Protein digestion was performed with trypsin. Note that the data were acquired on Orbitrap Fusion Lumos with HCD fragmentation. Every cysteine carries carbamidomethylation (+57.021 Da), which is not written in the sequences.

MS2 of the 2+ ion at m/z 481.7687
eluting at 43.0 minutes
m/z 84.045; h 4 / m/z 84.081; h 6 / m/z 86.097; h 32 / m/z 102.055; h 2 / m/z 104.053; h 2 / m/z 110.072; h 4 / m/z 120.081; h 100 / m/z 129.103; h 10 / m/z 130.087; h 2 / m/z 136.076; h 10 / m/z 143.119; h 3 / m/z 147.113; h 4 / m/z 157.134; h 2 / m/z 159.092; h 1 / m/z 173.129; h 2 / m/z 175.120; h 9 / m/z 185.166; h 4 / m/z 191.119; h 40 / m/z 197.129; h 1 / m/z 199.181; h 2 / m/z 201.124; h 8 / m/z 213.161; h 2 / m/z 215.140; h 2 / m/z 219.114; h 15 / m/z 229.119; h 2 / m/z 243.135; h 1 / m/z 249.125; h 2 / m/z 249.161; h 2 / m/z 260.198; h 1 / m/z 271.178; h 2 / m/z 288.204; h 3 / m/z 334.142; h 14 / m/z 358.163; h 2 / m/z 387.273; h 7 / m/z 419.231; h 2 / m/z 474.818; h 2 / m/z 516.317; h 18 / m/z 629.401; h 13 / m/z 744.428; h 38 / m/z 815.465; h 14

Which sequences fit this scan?
FADIEVLR
Est. probability: 0.99

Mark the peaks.
ion	m/z
E-H2O immonium	84.045
L/I immonium	86.097
E immonium	102.055
F immonium	120.081
y1	175.120
int(VL-CO)	185.166
a2	191.119
int(DI-CO)	201.124
int(VL)	213.161
int(IE-CO)	215.140
b2	219.114
int(DI)	229.119
int(IE)	243.135
y2-NH3	271.178
y2	288.204
b3	334.142
int(DIE)	358.163
y3	387.273
y4	516.317
y5	629.401
y6	744.428
y7	815.465

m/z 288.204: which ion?
The signal at m/z 288.204 is annotated y2: the last 2 residues (LR), charge 1+.

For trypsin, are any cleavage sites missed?
There are none.

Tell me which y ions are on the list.
y1, y2, y3, y4, y5, y6 and y7.

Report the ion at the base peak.
You are looking at F immonium at m/z 120.081, which corresponds to the immonium ion of phenylalanine.